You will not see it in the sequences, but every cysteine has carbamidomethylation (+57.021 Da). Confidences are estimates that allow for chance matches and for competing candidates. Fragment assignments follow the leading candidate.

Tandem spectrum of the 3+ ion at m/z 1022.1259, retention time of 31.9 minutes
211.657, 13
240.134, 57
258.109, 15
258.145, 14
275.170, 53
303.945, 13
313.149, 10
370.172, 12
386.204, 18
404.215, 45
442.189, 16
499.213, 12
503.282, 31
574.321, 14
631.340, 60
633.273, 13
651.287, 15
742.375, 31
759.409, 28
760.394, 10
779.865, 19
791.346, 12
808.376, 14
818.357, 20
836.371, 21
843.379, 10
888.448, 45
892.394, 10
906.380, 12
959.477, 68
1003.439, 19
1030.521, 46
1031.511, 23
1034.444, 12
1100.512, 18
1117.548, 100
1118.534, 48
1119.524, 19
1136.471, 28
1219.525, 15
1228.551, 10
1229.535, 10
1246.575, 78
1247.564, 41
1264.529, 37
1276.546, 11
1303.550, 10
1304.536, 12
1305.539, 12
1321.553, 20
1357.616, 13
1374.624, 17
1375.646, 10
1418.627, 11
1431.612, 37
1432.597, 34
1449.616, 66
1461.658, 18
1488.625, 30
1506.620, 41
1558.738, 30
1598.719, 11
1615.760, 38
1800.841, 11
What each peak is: 275.170 y2 +KQ | 404.215 y3 +E | 503.282 y4 +V | 574.321 y5 +A | 631.340 y6 +G | 759.409 y7 +Q | 888.448 y8 +E | 959.477 y9 +A | 1030.521 y10 +A | 1117.548 y11 +S | 1246.575 y12 +E | 1374.624 y13 +Q | 1461.658 y14 +S | 1558.738 y15 +P | 779.865 y15²⁺ | 1615.760 y16 +G | 808.376 y16²⁺ | 1800.841 y18 +GQ | 651.287 b5 | 836.371 b7 +GQ | 1136.471 b10 +GQD | 1264.529 b11 +Q | 1321.553 b12 +G | 1449.616 b13 +Q | 1506.620 b14 +G | 258.145 y2-NH3 | 386.204 y3-H2O | 742.375 y7-NH3 | 1100.512 y11-NH3 | 1357.616 y13-NH3 | 1598.719 y16-NH3 | 892.394 y18-NH3²⁺ | 633.273 b5-H2O | 818.357 b7-H2O | 1003.439 b9-H2O | 1303.550 b12-H2O | 1304.536 b12-NH3 | 1431.612 b13-H2O | 1432.597 b13-NH3 | 1488.625 b14-H2O | 258.109 int. QE | 313.149 int. PSQ | 370.172 int. QGPS | 442.189 int. PSQE | 1305.539 b12-NH3 M+1
Peptide: ETPWHGQGQDQGQGPSQESAAEQGAVEKQ [0.99]
Modified residues: none | Elemental formula: C126H190N40O50 | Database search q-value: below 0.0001 | From protein: Synaptophysin-like protein 2 (Sypl2, O89104) | Residues: 236-264 | Precursor neutral mass: 3063.356 Da | Order taken from the database: E1-H5, G6-Q7, G8-D10, K28-Q29

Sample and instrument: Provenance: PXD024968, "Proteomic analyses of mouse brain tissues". The origin of the sample is Mus musculus. The peptides come from proteins digested with trypsin. Fragment spectra were generated by HCD and measured on Q Exactive HF.